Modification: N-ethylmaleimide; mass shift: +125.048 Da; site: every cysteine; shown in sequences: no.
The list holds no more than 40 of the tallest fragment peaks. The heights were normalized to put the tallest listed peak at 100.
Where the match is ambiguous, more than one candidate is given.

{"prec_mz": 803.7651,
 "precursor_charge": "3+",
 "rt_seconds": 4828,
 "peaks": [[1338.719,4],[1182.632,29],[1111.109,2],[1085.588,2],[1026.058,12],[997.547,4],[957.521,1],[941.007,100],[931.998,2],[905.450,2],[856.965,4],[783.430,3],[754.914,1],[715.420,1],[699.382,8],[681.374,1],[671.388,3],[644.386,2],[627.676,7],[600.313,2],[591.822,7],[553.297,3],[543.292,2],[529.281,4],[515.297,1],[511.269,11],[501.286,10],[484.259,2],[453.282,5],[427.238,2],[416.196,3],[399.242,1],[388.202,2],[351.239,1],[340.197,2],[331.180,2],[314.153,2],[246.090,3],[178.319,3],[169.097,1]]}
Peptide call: GMGLGIPAFGGLGVPGAGGGAAGGAGVRK
Chance of being right: 99%
Not ruled out: none
Calculated mass: 2408.2747 Da
Error: -0.5 ppm
Intensity explained: 81%
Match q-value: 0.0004
Source protein: R3H domain-containing protein (AAT19DRAFT_13681, A0A2T0ACB9)
Residues: 39-67
Precursor neutral mass: 2408.273 Da
Peak identities: 169.097 internal PA; 246.090 b3; 388.202 a5; 416.196 b5; 501.286 a6; 511.269 b6-H2O; 529.281 b6; 543.292 y14(2+); 591.822 y15(2+); 644.386 y7; 715.420 y8; 754.914 y19(2+); 783.430 y20(2+); 856.965 y21(2+); 941.007 y23(2+); 957.521 y12; 997.547 y24(2+); 1026.058 y25(2+); 1085.588 y14; 1111.109 y27(2+); 1182.632 y15; 1338.719 y17

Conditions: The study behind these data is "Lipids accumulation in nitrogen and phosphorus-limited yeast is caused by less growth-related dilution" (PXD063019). Species in the dataset: Yarrowia lipolytica and Rhodotorula toruloides. Peptides were produced with trypsin as the protease. Fragmentation was done with HCD.